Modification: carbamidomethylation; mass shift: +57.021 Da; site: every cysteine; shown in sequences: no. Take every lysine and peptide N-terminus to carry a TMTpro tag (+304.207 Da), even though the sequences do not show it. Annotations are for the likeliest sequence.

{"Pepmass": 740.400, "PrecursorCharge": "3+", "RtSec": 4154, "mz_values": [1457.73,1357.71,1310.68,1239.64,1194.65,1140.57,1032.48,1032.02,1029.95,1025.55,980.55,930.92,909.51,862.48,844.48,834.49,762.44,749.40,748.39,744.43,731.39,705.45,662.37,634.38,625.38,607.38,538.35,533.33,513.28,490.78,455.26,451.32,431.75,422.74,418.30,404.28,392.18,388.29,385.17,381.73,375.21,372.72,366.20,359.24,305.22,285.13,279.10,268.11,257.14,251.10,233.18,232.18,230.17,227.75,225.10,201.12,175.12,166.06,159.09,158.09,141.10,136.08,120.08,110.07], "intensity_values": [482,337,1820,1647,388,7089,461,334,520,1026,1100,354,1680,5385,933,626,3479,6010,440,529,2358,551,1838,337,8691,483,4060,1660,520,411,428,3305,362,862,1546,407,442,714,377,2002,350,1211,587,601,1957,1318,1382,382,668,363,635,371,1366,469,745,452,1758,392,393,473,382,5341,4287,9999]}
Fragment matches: Imm-H (110.07), y3 (625.38), b7 (1140.57), b4 (749.40), b5 (862.48), Imm-Y (136.08), Imm-F (120.08), y2 (538.35), y4 (762.44), y1 (451.32), b4-H2O (731.39), y4(2+) (381.73), whole tag (305.22), b3 (662.37), b9 (1310.68), y5 (909.51), b2 (533.33), b8 (1239.64), b1 (418.30), internal YD (279.10), internal FH (285.13), y4-H2O(2+) (372.72), y6 (980.55), b6 (1025.55), b5-H2O (844.48), internal HS (225.10), internal FH-CO (257.14), a5 (834.49), y4-H2O (744.43), y3-H2O (607.38), internal SI (201.12), internal IYD (392.18), y5(2+) (455.26), y6(2+) (490.78), y8 (1194.65), internal YD-CO (251.10), y9 (1357.71), a3 (634.38)
Best hit: LDESIYDVAFHSSK (confidence 99%)
Modified residues: only the fixed ones
Formula: C88[13C]14H157N19[15N]4O31
Intensity explained: 86%
Backbone bonds with an ion: 13 of 13
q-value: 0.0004
Protein: Striatin-3 (STRN3, Q13033)
Order not fixed by the main ion series: none

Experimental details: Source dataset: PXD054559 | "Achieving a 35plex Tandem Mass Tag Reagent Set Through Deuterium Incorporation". This sample is of Homo sapiens origin. Experimental condition: material: cells. Proteins were cut into peptides with trypsin. Tandem mass spectra were obtained by HCD.